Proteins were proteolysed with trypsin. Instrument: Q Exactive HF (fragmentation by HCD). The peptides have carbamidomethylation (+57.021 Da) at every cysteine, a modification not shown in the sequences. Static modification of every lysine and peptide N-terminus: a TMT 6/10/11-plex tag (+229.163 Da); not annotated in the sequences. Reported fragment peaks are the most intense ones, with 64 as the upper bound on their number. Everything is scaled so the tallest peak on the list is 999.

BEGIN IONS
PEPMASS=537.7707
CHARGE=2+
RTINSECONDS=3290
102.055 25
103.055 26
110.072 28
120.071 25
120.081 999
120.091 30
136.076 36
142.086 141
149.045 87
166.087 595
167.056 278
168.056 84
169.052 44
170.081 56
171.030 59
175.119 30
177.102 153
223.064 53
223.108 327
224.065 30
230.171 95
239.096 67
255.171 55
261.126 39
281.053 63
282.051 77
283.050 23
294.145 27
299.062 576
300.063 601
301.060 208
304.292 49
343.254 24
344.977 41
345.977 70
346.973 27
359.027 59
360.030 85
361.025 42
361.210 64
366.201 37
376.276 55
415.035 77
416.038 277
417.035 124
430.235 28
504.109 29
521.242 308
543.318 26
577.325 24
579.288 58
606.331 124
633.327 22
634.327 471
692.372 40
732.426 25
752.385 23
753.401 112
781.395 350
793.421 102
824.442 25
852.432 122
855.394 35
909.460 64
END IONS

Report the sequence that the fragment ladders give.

Precursor: m/z 537.7707; charge: 2+; neutral mass: 1073.527 Da.

y ladder from the C-terminus, baseline water + proton = 19.018:
y1 166.087: +147.069 = F
y2 223.108: +57.021 = G
y3 294.145: +71.037 = A
Beyond the last y ion, up to the whole peptide (MH+): 780.39 = a gap (residues unknown)

b ladder as read from the N-terminus, with a proton (1.007) as the base:
b1 361.210: +360.203 = M with the terminal +229.16
b2 521.242: +160.032 = C(+57.02)
b3 634.327: +113.085 = L/I
b4 781.395: +147.068 = F
b5 852.432: +71.037 = A
b6 909.460: +57.028 = G
What remains between the final b ion and the whole peptide (MH+, less water)? 147.06 = F

MCLFAGF is the matched peptide, and its calculated mass is 1073.524 Da. Caveat: nothing in these steps tells L from I.

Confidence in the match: near certain, 98%
Fragment matches:
ion	m/z
immonium F	120.08
y(1)+	166.09
b(3)+	634.33
b(4)+	781.40
y(2)+	223.11
b(2)+	521.24
a(3)+	606.33
b(5)+	852.43
a(4)+	753.40
whole tag	230.17
b(6)+	909.46
b(1)+	361.21
y(3)+	294.15
a(5)+	824.44